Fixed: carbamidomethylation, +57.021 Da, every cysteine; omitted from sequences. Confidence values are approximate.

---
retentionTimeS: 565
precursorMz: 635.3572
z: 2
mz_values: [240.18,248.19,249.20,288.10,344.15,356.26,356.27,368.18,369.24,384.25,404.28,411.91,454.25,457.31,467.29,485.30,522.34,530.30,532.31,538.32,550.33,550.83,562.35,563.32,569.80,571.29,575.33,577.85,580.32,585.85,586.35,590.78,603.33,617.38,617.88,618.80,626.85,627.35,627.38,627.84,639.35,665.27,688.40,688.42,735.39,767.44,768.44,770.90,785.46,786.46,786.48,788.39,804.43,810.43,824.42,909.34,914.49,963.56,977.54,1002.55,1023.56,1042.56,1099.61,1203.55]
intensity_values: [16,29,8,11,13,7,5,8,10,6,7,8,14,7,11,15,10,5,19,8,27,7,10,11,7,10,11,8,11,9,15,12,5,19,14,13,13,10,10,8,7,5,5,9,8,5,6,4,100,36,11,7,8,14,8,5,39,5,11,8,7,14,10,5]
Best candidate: VAGKEPANVGVTK
Reliability: confident
Runners-up: none close
Modifications: none
Explained intensity: 45%
Bonds covered: 10 of 12
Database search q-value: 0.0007
Cleavage: one end was not made by the enzyme
Order not shown by the fragments: N8-V9, G10-V11
Labelled peaks: 785.46 -> y8, 914.49 -> y9, 786.46 -> y8 13C, 248.19 -> y2, 550.33 -> y11++, 617.38 -> y6, 485.30 -> b5, 1042.56 -> y10, 467.29 -> b5-H2O, 1099.61 -> y11, 562.35 -> b12++, 585.85 -> y12++, 688.42 -> y7, 404.28 -> y4, 356.26 -> b4, 457.31 -> a5, 768.44 -> y8-NH3

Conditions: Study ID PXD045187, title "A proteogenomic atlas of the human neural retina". Derived from Homo sapiens. Conditions of this sample: material: neural retina; clinical group: healthy (no visual impairment). Cleaved with chymotrypsin. The measurements were made on timsTOF Pro 2. Fragment masses are of low resolution, good to about 0.5 m/z.